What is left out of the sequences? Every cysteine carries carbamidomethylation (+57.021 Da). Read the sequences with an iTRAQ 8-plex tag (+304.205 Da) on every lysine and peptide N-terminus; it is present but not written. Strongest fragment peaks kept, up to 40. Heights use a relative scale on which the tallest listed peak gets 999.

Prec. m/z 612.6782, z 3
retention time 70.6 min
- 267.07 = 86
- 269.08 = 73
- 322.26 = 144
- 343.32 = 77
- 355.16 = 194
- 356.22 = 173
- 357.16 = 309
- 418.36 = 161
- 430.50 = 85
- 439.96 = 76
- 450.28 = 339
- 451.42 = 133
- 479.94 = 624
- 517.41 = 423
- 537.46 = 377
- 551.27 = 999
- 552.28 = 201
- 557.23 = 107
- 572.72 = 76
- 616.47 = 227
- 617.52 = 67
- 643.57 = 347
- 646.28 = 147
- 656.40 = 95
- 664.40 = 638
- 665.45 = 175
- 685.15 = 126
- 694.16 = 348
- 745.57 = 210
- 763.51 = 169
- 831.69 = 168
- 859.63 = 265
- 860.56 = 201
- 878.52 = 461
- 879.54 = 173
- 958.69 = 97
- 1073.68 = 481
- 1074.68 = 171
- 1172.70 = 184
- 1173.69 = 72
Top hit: LVVENVDVLTQM(ox)R
Confidence: confident, 99%
Modified residues: oxidation on M12 | Chemical formula: C72[13C]7H138N21[15N]O25S | Monoisotopic mass: 1835.0129 Da | Precursor error: -0.1 ppm | Share of listed intensity explained: 84% | Backbone bonds with an ion: 12 of 12 | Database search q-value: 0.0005 | Protein: Nck-associated protein 1 (Nckap1, P55161) | Precursor neutral mass: 1835.013 Da | Residues whose order the peaks leave open: none
Ion assignments:
- y(2), 322.26
- y(3), 450.28
- y(4), 551.27
- y(5), 664.40
- y(6), 763.51
- y(7), 878.52
- y(7)^2+, 439.96
- b(1), 418.36
- b(2), 517.41
- b(3), 616.47
- b(4), 745.57
- b(5), 859.63
- b(5)^2+, 430.50
- b(6), 958.69
- b(6)^2+, 479.94
- b(7), 1073.68
- b(7)^2+, 537.46
- b(8), 1172.70
- b(9)^2+, 643.57
- b(10)^2+, 694.16
- b(12)^2+, 831.69
- b(10)-H2O^2+, 685.15
- y(3) isotope, 451.42
- y(4) isotope, 552.28
- b(3) isotope, 617.52
- y(5) isotope, 665.45
- y(7) isotope, 879.54
- b(7) isotope, 1074.68
- b(8) isotope, 1173.69

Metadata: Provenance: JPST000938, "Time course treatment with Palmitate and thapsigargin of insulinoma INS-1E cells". Taxonomy: Rattus rattus. Sample conditions: material: INS-1E insulinoma cells; strain: INS-1E. Digestion protease: trypsin. How were the spectra acquired? On LTQ Orbitrap Velos, using CID. Fragment m/z values are accurate only to about 0.5.